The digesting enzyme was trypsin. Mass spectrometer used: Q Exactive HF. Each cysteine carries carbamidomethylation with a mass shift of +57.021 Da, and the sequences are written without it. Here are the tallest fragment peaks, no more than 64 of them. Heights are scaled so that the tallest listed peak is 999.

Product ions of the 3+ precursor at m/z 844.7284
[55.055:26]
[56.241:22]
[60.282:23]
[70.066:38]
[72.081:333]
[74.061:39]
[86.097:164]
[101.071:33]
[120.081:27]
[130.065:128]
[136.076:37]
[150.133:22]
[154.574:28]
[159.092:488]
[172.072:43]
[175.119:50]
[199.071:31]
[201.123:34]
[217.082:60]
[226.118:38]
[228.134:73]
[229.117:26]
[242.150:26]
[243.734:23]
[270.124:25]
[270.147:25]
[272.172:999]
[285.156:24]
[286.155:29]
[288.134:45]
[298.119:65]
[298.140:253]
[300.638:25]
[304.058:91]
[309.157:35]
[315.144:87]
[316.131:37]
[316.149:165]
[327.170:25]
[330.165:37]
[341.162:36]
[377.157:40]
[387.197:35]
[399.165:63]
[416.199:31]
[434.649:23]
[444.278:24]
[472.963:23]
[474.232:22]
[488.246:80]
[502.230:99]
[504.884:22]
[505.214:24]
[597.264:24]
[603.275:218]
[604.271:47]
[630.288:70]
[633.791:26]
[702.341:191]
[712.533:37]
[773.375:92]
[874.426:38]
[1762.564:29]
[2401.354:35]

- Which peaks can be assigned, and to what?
  imm. P at 70.066, imm. V at 72.081, imm. T at 74.061, imm. Q at 101.071, imm. W at 159.092, y1 at 175.119, b2-H2O at 199.071, internal TV at 201.123, b2 at 217.082, internal PQ at 226.118, internal VE at 229.117, internal WT-H2O at 270.124, y2 at 272.172, internal VW at 286.155, internal WT at 288.134, internal EW-H2O at 298.119, b3-H2O at 298.140, internal WQ at 315.144, internal EW at 316.131, b3 at 316.149, internal TVE at 330.165, y3 at 387.197, a4 at 474.232, y4 at 488.246, b4 at 502.230, y5 at 603.275, b5 at 630.288, y6 at 702.341, y7 at 773.375, y8 at 874.426

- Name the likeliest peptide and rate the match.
  DTVWQSNSPQTVEWTAVDTDPR [99%]

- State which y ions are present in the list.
  y1, y2, y3, y4, y5, y6, y7 and y8.

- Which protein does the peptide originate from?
  Yeast cell wall synthesis Kre9/Knh1-like N-terminal domain-containing protein (CNAG_03223, J9VQD1), residues 28 to 49.

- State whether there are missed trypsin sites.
  None present.